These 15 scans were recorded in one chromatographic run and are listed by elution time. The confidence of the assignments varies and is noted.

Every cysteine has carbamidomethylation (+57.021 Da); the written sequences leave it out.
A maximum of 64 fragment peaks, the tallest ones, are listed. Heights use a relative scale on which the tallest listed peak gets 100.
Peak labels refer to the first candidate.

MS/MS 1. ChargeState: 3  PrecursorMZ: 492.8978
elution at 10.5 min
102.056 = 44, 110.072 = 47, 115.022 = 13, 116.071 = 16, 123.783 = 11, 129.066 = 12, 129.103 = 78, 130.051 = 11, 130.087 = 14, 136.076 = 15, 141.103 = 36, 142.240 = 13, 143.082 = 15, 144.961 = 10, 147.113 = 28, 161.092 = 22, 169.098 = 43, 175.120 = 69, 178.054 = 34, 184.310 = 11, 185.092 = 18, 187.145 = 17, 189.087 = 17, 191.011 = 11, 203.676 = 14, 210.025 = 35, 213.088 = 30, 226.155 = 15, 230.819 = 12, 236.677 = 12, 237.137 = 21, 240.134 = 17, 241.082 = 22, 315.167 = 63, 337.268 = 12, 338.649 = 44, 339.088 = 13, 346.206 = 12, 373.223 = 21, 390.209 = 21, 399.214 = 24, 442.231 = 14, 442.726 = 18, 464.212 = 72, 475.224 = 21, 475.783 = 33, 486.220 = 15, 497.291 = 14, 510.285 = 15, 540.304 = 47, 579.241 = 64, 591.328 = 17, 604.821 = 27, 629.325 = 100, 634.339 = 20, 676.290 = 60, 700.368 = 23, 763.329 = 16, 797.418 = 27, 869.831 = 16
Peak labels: no ion series assigned
Interpretation: unknown
Observed mass: 1475.672 Da

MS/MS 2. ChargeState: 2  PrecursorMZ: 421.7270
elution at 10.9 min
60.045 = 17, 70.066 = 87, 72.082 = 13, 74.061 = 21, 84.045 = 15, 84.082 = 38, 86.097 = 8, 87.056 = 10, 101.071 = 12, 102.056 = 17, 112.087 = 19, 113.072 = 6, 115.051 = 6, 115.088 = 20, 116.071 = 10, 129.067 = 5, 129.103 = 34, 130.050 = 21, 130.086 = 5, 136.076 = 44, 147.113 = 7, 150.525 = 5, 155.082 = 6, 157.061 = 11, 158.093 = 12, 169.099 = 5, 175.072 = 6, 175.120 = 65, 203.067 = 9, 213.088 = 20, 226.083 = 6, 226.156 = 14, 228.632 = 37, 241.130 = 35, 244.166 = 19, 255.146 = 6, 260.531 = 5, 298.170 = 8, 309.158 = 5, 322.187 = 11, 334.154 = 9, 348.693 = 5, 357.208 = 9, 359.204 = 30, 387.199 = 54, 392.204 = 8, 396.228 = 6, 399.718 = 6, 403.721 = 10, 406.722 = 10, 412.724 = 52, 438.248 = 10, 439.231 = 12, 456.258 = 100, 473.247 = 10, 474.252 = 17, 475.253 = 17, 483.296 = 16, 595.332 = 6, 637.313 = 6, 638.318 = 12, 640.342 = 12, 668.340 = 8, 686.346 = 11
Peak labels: y1 at 175.120 | y3 at 359.204 | y4 at 456.258 | y4++ at 228.632 | y6++ at 357.208 | b1 at 130.050 | b3 at 387.199 | b6 at 668.340 | y1-NH3 at 158.093 | y4-H2O at 438.248 | y4-NH3 at 439.231 | y5-NH3 at 595.332 | y5-NH3++ at 298.170 | y6-NH3++ at 348.693 | b2-H2O at 213.088 | a1 at 102.056 | a6 at 640.342 | parent-H2O++ at 412.724 | imm S at 60.045 | imm P at 70.066 | imm T at 74.061 | imm R-NH3 at 112.087
Interpretation: (ac)-STRPPSR
Estimated confidence: 0.45
Observed mass: 841.439 Da

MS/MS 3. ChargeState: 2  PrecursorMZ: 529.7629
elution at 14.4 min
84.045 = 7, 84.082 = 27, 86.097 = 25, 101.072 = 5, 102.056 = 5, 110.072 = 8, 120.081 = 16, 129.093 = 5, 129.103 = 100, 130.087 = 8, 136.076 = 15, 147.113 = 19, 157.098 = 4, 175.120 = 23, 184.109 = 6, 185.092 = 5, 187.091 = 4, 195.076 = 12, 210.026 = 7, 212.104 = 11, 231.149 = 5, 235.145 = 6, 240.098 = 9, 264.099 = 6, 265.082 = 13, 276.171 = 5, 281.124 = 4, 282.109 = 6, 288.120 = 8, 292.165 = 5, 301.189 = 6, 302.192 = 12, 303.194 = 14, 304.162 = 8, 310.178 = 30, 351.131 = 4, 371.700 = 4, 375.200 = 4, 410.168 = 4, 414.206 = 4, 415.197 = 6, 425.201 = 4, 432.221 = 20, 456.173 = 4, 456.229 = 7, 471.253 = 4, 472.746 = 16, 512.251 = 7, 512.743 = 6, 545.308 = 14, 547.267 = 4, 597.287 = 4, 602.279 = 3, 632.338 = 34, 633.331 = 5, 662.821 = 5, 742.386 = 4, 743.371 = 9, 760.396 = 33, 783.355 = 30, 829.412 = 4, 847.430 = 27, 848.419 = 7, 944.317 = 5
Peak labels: y1 at 147.113 | y2 at 310.178 | y3 at 425.201 | y5 at 597.287 | y7 at 783.355 | y8++ at 456.229 | b2 at 276.171 | y1-H2O at 129.103 | y1-NH3 at 130.087 | y2-H2O at 292.165 | imm E-H2O at 84.045 | imm K-NH3 at 84.082 | imm E at 102.056 | imm F at 120.081 | imm Y at 136.076
Interpretation: FKGETADYK
Estimated confidence: 0.90
Observed mass: 1057.511 Da | Stretches of unproven order: G3-E4, T5-A6
Another precursor seems to contribute: NPSQSLQER/2 at m/z 529.76, with y1 at 175.120 | b2 at 212.104 | y2 at 304.162 | y3 at 432.221 | y4 at 545.308 | y5 at 632.338 | y6 at 760.396 | y7 at 847.430

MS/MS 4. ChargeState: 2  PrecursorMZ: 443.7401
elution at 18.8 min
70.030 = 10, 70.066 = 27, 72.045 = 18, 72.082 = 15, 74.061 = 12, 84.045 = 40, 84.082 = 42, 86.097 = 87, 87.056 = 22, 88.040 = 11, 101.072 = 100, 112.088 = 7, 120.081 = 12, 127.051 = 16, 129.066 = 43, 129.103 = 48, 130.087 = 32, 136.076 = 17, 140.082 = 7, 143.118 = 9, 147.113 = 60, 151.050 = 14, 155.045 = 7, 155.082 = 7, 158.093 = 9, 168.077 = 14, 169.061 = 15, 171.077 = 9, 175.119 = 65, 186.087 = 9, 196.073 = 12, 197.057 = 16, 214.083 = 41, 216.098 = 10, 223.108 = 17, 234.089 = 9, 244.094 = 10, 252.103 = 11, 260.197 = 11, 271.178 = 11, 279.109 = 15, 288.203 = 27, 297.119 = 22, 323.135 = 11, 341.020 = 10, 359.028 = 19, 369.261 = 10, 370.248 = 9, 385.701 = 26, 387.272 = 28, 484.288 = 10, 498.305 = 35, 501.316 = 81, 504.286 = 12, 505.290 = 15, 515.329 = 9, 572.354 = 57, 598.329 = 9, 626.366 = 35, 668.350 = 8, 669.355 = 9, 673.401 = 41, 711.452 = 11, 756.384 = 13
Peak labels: y1 at 175.119 | y4 at 515.329 | b2 at 129.066 | b6 at 598.329 | y1-NH3 at 158.093 | y4-NH3 at 498.305 | y5-H2O at 626.366 | a2 at 101.072 | imm E-H2O at 84.045 | imm L/I at 86.097 | imm N at 87.056 | imm R-NH3 at 112.088
Interpretation: AGNEIINR
Estimated confidence: 0.40
Observed mass: 885.466 Da

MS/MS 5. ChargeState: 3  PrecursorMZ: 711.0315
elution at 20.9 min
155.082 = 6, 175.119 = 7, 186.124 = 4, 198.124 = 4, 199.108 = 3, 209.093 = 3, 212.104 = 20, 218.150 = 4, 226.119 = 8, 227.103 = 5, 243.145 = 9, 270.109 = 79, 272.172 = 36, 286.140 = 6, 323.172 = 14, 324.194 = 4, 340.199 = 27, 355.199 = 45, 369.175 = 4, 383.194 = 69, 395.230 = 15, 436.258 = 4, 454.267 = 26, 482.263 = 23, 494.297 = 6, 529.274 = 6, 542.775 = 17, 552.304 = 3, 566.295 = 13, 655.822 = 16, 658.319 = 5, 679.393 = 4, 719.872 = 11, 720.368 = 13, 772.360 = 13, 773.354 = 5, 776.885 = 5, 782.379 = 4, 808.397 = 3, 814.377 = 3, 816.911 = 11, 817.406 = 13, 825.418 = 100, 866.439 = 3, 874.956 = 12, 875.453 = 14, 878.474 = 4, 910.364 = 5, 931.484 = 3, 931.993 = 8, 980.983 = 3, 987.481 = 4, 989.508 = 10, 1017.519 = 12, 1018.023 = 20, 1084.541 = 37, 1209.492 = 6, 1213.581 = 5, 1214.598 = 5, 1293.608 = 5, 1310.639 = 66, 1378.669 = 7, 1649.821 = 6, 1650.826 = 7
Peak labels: no ion series assigned
Interpretation: no peptide assigned
Observed mass: 2130.073 Da

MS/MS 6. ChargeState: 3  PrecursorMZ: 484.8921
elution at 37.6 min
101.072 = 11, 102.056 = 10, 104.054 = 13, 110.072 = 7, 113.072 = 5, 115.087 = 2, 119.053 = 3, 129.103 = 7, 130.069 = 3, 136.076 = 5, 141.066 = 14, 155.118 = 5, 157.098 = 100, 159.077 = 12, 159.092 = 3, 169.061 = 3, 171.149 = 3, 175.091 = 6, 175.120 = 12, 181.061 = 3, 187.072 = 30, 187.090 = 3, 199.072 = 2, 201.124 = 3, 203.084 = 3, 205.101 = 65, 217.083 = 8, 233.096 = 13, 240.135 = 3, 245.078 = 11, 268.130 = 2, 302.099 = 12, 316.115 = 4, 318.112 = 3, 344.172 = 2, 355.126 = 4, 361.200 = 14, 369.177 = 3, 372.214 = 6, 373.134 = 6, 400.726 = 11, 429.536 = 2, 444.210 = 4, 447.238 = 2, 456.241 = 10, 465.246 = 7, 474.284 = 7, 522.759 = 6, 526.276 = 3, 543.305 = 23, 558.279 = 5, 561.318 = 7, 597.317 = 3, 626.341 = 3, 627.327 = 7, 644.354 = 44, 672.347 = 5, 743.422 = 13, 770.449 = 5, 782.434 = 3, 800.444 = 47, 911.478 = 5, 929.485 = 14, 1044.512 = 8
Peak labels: no ion series assigned
Interpretation: no confident match
Observed mass: 1451.654 Da

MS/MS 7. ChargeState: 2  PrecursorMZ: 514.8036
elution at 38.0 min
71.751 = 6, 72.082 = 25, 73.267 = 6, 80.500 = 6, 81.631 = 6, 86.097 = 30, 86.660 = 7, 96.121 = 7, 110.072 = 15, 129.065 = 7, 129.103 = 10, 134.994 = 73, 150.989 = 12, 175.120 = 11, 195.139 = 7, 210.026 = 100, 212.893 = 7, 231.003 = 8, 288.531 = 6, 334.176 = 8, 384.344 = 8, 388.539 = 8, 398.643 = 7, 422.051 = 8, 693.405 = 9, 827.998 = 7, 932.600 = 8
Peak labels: no ion series assigned
Interpretation: none found
Observed mass: 1027.593 Da

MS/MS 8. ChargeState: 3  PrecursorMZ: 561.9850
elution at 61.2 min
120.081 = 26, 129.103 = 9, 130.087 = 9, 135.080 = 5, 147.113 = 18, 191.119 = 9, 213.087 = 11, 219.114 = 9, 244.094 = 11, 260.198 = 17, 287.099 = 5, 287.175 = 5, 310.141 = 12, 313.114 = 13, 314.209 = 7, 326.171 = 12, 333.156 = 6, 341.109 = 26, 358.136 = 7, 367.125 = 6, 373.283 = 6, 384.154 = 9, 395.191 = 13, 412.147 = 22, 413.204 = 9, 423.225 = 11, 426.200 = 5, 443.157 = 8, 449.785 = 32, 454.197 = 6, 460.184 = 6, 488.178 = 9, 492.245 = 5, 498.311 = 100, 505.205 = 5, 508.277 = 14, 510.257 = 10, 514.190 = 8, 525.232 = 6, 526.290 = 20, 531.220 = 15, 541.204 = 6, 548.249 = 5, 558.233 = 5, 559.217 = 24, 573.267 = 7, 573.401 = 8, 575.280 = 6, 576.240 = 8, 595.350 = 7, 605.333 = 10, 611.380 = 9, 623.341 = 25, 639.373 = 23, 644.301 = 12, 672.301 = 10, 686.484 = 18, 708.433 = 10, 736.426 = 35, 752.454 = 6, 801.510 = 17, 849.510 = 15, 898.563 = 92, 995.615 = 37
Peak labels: no ion series assigned
Interpretation: unassigned
Observed mass: 1682.933 Da

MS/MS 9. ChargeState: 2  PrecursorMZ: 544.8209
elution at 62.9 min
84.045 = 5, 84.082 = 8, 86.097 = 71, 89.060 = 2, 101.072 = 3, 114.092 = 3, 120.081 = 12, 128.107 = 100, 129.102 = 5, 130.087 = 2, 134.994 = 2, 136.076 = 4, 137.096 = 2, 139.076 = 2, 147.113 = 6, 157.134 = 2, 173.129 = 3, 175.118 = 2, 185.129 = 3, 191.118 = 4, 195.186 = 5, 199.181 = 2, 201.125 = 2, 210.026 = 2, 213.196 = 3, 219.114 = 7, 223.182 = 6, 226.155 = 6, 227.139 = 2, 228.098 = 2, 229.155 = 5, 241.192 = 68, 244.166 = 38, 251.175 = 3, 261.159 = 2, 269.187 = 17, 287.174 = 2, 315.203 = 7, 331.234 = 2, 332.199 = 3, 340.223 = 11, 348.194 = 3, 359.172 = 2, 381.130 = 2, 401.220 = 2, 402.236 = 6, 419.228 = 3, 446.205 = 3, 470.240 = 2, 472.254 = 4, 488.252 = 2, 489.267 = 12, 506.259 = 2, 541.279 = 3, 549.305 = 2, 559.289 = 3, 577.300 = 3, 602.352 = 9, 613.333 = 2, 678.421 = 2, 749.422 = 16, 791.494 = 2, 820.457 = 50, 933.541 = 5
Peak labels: no ion series assigned
Interpretation: no reliable match
Observed mass: 1087.627 Da

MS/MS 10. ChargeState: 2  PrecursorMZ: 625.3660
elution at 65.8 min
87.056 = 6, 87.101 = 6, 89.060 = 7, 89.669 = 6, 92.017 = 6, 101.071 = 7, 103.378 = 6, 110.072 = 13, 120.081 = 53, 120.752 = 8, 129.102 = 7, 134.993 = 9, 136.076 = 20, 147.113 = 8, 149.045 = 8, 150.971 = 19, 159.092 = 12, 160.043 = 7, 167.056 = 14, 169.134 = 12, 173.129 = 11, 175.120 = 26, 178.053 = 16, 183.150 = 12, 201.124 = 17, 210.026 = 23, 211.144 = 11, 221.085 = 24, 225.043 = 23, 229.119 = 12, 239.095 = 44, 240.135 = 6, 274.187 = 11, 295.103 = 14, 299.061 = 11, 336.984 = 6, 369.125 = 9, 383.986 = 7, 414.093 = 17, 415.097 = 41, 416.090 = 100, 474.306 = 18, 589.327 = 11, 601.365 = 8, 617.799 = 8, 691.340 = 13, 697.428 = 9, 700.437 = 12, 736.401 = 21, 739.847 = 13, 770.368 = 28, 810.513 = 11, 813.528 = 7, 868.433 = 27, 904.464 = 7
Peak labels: no ion series assigned
Interpretation: no confident match
Observed mass: 1248.717 Da

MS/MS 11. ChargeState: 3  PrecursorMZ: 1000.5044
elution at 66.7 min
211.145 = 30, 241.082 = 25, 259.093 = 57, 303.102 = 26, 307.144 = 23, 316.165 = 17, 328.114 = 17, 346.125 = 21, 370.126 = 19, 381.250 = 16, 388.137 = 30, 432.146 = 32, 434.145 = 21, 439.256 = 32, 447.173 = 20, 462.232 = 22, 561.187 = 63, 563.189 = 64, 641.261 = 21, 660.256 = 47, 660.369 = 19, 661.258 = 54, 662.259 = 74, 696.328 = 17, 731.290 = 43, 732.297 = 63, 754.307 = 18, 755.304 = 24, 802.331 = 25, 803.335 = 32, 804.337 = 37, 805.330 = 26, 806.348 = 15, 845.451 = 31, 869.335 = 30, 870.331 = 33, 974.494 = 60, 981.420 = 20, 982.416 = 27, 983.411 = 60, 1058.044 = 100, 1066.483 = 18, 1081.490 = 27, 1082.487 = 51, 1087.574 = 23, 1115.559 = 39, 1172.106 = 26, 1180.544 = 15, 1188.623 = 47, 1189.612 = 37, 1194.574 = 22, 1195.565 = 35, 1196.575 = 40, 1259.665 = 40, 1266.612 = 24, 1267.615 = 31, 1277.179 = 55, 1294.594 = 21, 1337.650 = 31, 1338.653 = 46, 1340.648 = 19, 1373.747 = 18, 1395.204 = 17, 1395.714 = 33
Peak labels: y18++ at 1058.044 | y19++ at 1115.559 | y20++ at 1172.106 | y22++ at 1277.179 | b3 at 346.125 | b4 at 447.173 | b3-H2O at 328.114 | b21-NH3++ at 1196.575
Interpretation: (ac)-SSETPLLDPSLFSHLQEKLDEETSVR
Estimated confidence: 0.60
Observed mass: 2998.491 Da

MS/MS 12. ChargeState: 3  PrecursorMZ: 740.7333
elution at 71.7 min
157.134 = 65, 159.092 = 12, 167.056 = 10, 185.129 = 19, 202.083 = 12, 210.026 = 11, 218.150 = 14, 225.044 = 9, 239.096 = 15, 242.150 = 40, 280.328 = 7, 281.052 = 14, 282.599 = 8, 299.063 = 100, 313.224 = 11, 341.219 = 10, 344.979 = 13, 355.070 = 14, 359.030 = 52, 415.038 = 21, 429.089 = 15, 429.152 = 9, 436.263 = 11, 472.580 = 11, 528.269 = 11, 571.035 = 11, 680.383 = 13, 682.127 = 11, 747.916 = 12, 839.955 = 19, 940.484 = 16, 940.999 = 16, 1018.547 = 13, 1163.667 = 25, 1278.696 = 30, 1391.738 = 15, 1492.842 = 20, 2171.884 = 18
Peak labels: no ion series assigned
Interpretation: unassigned
Observed mass: 2219.178 Da

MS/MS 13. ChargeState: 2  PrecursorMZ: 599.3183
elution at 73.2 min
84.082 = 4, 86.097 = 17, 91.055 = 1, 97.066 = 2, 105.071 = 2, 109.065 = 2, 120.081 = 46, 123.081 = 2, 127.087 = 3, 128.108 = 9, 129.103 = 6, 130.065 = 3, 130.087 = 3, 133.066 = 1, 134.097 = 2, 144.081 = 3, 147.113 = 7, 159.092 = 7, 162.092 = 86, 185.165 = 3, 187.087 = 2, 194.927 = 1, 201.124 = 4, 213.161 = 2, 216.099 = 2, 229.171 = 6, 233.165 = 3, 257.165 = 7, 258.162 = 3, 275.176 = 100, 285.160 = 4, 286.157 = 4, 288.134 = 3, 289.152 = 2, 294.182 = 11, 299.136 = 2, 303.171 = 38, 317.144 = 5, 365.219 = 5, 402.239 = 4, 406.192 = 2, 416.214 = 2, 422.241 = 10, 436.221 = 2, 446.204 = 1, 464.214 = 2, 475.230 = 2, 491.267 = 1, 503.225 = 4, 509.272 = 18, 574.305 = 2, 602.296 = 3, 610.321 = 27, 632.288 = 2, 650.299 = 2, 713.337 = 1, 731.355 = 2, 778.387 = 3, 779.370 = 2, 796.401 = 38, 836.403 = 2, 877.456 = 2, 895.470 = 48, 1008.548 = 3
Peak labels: no ion series assigned
Interpretation: unidentified
Observed mass: 1196.622 Da

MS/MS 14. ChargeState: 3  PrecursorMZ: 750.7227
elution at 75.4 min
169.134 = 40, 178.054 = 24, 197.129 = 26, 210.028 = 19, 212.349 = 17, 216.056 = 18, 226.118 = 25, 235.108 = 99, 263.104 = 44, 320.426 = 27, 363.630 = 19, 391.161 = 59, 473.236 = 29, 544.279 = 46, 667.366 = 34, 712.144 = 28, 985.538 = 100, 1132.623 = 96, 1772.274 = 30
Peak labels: y8 at 985.538 | y9 at 1132.623 | b2 at 263.104 | b3 at 391.161 | a2 at 235.108 | int. PV-CO at 169.134 | int. PV at 197.129 | int. PVFE at 473.236 | int. PVFEA at 544.279
Interpretation: DFQAPVFEAIFPYLSQHLK
Estimated confidence: 0.60
Observed mass: 2249.146 Da

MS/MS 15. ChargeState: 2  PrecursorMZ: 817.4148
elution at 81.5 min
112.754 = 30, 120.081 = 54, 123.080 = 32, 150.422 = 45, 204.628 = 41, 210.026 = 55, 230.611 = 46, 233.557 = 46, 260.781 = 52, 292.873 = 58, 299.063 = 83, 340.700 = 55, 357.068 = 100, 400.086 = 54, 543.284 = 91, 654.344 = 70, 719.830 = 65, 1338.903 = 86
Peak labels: no ion series assigned
Interpretation: unassigned
Observed mass: 1632.815 Da

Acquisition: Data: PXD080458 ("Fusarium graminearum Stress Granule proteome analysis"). Source organism: Fusarium graminearum. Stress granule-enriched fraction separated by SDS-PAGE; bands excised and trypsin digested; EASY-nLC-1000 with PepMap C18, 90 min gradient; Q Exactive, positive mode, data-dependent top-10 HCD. Experimental condition: extract: stress granule-enriched fraction. Digestion of the proteins employed trypsin. The spectra were recorded on Q Exactive.